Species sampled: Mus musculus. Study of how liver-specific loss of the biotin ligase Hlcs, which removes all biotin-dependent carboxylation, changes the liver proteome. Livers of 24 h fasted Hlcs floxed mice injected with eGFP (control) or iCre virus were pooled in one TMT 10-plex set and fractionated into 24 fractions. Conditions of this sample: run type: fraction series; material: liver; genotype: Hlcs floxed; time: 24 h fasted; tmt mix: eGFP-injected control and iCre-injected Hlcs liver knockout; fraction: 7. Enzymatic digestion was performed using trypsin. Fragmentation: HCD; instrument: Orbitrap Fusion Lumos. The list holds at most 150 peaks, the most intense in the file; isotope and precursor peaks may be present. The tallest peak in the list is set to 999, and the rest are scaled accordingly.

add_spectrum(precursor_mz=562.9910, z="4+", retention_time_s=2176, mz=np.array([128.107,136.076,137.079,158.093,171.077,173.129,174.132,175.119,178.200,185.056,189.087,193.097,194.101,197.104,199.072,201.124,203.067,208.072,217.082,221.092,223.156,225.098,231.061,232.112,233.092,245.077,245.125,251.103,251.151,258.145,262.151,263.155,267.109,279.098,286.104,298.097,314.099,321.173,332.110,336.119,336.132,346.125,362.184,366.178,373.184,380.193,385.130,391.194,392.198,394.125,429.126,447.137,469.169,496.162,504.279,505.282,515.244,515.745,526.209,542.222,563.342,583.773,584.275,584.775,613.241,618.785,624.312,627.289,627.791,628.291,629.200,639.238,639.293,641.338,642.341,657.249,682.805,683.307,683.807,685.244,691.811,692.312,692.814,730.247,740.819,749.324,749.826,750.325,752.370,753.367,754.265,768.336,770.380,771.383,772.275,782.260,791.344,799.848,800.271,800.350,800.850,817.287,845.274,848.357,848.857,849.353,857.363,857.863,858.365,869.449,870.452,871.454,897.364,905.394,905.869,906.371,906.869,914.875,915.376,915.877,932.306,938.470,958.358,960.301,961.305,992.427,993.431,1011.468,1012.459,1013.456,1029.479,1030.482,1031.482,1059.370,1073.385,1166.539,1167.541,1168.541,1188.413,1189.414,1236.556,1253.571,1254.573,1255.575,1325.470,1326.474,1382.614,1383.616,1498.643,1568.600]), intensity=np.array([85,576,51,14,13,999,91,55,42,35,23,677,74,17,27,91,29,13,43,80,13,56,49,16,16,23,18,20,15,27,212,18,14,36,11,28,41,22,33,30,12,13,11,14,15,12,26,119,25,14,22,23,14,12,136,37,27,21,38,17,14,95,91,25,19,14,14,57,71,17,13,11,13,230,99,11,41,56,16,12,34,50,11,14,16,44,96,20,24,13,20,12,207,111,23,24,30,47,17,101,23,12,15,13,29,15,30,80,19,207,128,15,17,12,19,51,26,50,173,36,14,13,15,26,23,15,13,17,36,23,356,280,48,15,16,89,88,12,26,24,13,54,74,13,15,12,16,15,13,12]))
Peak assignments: 175.119 y1, 262.151 y2, 391.194 y3, 504.279 y4, 641.338 y5, 321.173 y5++, 770.380 y6, 869.449 y7, 1029.479 y8, 515.244 y8++, 1166.539 y9, 583.773 y9++, 1253.571 y10, 627.289 y10++, 1382.614 y11, 691.811 y11++, 749.324 y12++, 799.848 y13++, 857.363 y14++, 914.875 y15++, 201.124 b2, 258.145 b3, 158.093 y1-NH3, 245.125 y2-NH3, 373.184 y3-H2O, 624.312 y5-NH3, 752.370 y6-H2O, 1011.468 y8-H2O, 1012.459 y8-NH3, 682.805 y11-H2O++, 848.357 y14-H2O++, 905.869 y15-H2O++, 173.129 a2, 750.325 p+++, 189.087 int DT-CO, 193.097 int GY-CO, 197.104 int SH-CO, 199.072 int DT-H2O, 203.067 int DD-CO, 217.082 int DT, 221.092 int GY, 223.156 int HI-CO, 225.098 int SH, 231.061 int DD, 245.077 int DE, 251.103 int YD-CO, 251.151 int HI, 267.109 int EH, 279.098 int YD, 298.097 int HC(cam), 314.099 int DDT-H2O, 332.110 int DDT, 336.119 int GYD, 346.125 int TDE, 362.184 int EHI-H2O, 366.178 int VEH, 380.193 int EHI, 385.130 int SHC(cam), 394.125 int YDD, 447.137 int DDTD, 469.169 int DESH, 526.209 int HC(cam)VE, 136.076 Y immonium, 137.079 Y immonium isotope, 174.132 a2 isotope, 194.101 int GY-CO isotope, 263.155 y2 isotope, 392.198 y3 isotope, 505.282 y4 isotope, 515.745 y8++ isotope, 584.275 y9++ isotope, 584.775 y9++ 2nd isotope, 627.791 y10++ isotope, 628.291 y10++ 2nd isotope, 642.341 y5 isotope, 683.307 y11-H2O++ isotope, 683.807 y11-H2O++ 2nd isotope, 692.312 y11++ isotope, 692.814 y11++ 2nd isotope, 753.367 y6-H2O isotope, 771.383 y6 isotope, 870.452 y7 isotope, 871.454 y7 2nd isotope, 1013.456 y8-NH3 isotope, 1030.482 y8 isotope, 1031.482 y8 2nd isotope, 1167.541 y9 isotope, 1168.541 y9 2nd isotope, 1254.573 y10 isotope, 1255.575 y10 2nd isotope, 1383.616 y11 isotope
Putative peptide: SIGYDDTDESHC(cam)VEHIESR [99%]
Mods: carbamidomethylation on C12
Mass error: +0.5 ppm
Explained intensity: 82%
Observed mass: 2247.935 Da
Residues the ladder does not order: S1-I2